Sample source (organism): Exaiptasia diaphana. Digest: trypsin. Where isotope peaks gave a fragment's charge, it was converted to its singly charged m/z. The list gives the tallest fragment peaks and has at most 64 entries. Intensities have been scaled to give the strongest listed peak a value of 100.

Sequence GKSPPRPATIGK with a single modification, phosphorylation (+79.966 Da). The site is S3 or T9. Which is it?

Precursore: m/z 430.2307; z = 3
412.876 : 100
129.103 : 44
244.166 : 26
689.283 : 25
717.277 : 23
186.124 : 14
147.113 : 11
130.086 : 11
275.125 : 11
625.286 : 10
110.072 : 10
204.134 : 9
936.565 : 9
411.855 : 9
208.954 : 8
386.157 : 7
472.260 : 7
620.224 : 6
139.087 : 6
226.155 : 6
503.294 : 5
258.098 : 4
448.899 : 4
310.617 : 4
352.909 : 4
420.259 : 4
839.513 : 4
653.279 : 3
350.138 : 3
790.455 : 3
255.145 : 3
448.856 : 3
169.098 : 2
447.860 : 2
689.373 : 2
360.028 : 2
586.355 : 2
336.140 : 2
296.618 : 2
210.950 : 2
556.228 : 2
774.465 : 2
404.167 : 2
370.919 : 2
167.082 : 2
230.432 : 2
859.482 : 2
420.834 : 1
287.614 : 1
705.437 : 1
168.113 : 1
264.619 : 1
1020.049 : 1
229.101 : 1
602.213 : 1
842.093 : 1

The modification is located at S3, i.e. GKS[+79.9663]PPRPATIGK. Putting the modification on S3 matches y_8++ at 420.259, y_8+ at 839.513 and y_9+ at 936.565; putting it on T9 does not.

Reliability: 99%
Matched peaks: 129.103 (y_1-H2O+) | 130.086 (y_1-NH3+) | 147.113 (y_1+) | 168.113 (b_2-H2O+) | 169.098 (b_2-NH3+) | 186.124 (b_2+) | 204.134 (y_2+) | 255.145 (b_3-H3PO4+) | 420.259 (y_8++) | 503.294 (y_10-H3PO4++) | 586.355 (y_6+) | 839.513 (y_8+) | 936.565 (y_9+)